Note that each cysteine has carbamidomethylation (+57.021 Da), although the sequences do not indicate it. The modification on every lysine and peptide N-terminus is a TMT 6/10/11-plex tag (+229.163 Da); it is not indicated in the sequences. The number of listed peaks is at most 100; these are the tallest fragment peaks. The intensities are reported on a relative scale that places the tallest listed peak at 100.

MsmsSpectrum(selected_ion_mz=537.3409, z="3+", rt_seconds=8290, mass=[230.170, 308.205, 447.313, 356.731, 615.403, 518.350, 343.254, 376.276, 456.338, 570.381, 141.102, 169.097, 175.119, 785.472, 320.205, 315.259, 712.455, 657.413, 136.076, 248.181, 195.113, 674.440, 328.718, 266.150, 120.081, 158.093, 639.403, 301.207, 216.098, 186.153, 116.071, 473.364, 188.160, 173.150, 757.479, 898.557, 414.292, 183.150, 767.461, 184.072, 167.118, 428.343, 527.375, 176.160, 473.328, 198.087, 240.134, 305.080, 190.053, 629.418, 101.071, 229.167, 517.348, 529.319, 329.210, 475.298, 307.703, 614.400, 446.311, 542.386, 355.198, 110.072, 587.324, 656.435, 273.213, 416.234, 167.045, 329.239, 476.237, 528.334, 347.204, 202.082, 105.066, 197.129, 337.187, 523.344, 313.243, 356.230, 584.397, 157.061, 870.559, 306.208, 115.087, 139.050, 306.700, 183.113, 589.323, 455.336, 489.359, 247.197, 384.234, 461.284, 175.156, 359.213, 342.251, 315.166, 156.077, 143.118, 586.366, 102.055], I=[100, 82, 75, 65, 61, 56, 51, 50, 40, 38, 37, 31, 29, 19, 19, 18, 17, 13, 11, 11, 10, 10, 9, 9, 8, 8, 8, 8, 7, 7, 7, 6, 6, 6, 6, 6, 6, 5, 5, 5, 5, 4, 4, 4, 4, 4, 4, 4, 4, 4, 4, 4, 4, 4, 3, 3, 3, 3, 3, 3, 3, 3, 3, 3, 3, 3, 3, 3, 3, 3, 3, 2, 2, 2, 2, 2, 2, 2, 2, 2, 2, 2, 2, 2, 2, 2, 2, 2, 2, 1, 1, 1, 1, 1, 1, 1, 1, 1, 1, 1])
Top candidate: LLNSQLPPAAK
Probability correct: 0.99
Modified residues: only the fixed ones
Elemental formula: C68[13C]8H130N16[15N]2O19
Precursor mass error: +2.5 ppm
Backbone bonds with an ion: 10 of 10
Residues the ladder does not order: none
Fragment assignments: y1 = 376.276 | y2 = 447.313 | y3 = 518.350 | y4 = 615.403 | y4++ = 308.205 | y5 = 712.455 | y5++ = 356.731 | b1 = 343.254 | b2 = 456.338 | b3 = 570.381 | b4 = 657.413 | b5 = 785.472 | b6 = 898.557 | b4-H2O = 639.403 | b5-H2O = 767.461 | a1 = 315.259 | a2 = 428.343 | a3 = 542.386 | a4 = 629.418 | a5 = 757.479 | a6 = 870.559 | int(PA-CO) = 141.102 | int(PP-CO) = 167.118 | int(PA) = 169.097 | int(NS-H2O) = 184.072 | int(PP) = 195.113 | int(SQ-H2O) = 198.087 | int(NS) = 202.082 | int(SQ) = 216.098 | int(PAA) = 240.134 | int(PPA) = 266.150 | int(LNS) = 315.166 | int(PPAA) = 337.187 | immonium Q = 101.071 | whole tag = 230.170

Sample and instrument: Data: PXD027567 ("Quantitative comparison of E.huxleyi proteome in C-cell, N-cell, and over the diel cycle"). Sample organism: Emiliania huxleyi. The peptides come from proteins digested with trypsin. Acquired on Q Exactive HF with HCD.